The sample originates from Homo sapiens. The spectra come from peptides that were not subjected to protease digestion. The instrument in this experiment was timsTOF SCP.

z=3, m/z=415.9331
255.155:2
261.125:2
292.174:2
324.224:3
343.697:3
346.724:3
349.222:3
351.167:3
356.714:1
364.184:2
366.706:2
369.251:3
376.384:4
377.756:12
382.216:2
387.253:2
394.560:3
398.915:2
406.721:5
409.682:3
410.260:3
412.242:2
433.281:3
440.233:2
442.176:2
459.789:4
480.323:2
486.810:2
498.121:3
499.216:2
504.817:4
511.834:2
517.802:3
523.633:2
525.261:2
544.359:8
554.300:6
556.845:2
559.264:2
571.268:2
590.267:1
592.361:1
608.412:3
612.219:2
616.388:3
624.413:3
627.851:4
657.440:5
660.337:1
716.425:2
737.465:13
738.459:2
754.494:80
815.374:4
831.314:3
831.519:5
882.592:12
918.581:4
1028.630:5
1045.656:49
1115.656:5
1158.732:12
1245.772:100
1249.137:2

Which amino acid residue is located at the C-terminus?
Lysine, K.

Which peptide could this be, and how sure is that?
SLYKPILRQK
Certainty: very high, 99%

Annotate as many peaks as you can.
1245.772: p, 754.494: y6, 1045.656: y8, 737.465: y6-NH3, 377.756: y6++, 1158.732: y9, 882.592: y7, 544.359: y4, 1028.630: y8-NH3, 657.440: y5, 324.224: internal PIL, 349.222: y8+++, 433.281: y7-NH3++, 410.260: p-NH3+++, 480.323: internal PILR, 738.459: y6-NH3 isotope, 364.184: b3